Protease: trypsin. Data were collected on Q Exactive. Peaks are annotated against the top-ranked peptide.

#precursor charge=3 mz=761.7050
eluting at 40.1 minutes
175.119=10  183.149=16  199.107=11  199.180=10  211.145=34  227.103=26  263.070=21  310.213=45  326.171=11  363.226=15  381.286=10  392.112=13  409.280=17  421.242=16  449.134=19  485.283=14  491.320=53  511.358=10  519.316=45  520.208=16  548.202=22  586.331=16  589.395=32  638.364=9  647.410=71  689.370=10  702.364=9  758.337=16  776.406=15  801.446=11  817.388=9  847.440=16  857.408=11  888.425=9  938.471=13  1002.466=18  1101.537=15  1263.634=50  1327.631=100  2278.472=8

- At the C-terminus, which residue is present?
  That is lysine (K).

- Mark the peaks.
  702.36	y6
817.39	y7 +D
888.43	y8 +A
1002.47	y9 +N
1101.54	y10 +V
1327.63	y12 +PE
263.07	b2 +M(ox)D
392.11	b3 +E
449.13	b4 +G
548.20	b5 +V
758.34	b7 +PL
857.41	b8 +V
638.36	y6-CH4SO
938.47	b9-H2O
1263.63	b12-H2O
520.21	a5
310.21	internal-VPL
326.17	internal-VPE
409.28	internal-VPLV

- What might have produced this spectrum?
  - M(ox)DEGVPLVVPEVNADAM(ox)SHIK (almost certain)

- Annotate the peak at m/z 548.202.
  That peak, m/z 548.202, is b5: the first 5 residues (MDEGV), charge 1+.

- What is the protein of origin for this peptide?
  aspartate-semialdehyde dehydrogenase (LOC112282327, A0A7I3ZHY3, Physcomitrium patens), residues 176 to 196.

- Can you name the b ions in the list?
  b2, b3, b4, b5, b7 and b8.